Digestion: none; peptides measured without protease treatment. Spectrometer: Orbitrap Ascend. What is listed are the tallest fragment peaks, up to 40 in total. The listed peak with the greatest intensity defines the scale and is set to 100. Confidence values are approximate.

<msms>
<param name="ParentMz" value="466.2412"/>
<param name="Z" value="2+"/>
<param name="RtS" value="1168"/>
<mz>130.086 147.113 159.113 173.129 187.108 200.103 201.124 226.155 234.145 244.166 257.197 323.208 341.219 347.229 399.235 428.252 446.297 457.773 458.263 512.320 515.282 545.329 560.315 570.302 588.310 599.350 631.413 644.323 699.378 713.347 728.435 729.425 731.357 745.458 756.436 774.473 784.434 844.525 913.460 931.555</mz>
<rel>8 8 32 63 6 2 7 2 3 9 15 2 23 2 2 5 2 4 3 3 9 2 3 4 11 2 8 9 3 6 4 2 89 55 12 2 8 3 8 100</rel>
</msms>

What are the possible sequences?
SLSESSPPK, 99%

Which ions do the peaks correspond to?
ion	m/z
y7	731.357
a2	173.129
y3	341.219
y2	244.166
y6	644.323
y5	515.282
y1-17	130.086
y1	147.113
b2	201.124
y7-18	713.347
y4	428.252
y2-18	226.155
y3-18	323.208
Likely also present: SVNGKVLSK, charge 2, m/z 466.28; its peaks: b2 187.108, y2 234.145, y3 347.229, y4 446.297, y6 631.413, y7 745.458, y8 844.525